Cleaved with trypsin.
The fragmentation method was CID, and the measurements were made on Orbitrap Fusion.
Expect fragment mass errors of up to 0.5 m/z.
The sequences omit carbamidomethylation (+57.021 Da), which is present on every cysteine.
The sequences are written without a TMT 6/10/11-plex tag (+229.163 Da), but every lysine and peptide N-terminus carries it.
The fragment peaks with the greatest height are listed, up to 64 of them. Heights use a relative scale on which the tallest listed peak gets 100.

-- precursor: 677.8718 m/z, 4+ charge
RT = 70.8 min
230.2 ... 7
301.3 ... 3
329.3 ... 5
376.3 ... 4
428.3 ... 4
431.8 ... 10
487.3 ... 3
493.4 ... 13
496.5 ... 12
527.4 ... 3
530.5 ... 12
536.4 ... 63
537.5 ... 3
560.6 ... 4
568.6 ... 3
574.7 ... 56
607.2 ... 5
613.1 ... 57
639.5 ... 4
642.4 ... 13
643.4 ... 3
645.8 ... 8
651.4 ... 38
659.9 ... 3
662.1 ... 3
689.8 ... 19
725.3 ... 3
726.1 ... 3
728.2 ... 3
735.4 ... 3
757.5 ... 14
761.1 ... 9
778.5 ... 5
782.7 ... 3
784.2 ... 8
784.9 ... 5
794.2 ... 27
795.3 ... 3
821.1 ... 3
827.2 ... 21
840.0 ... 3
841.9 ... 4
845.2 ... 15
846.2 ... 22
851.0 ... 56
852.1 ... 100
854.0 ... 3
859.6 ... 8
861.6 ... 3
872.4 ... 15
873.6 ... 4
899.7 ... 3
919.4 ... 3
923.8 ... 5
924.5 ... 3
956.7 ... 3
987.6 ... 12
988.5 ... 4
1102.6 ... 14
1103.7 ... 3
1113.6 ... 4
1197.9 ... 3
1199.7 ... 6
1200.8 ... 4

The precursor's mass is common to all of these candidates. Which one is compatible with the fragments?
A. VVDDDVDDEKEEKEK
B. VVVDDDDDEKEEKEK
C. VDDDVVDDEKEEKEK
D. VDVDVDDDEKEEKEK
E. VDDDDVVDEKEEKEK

B fits best. Matched b and y ions: 23 for A, 28 for B, 21 for C, 22 for D and 17 for E.

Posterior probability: 0.99
Labelled peaks:
ion	m/z
a1	301.3
b1	329.3
y1	376.3
b2	428.3
y3^2+	431.8
y4^2+	496.5
b3	527.4
y7^3+	536.4
y8^3+	574.7
y9^3+	613.1
b4	642.4
b4 isotope	643.4
y10^3+	651.4
y11^3+	689.8
b5	757.5
y14^3+	794.2
b11^2+	859.6
y8^2+	861.6
b6	872.4
b7	987.6
b7 isotope	988.5
b8 or b13^2+	1102.6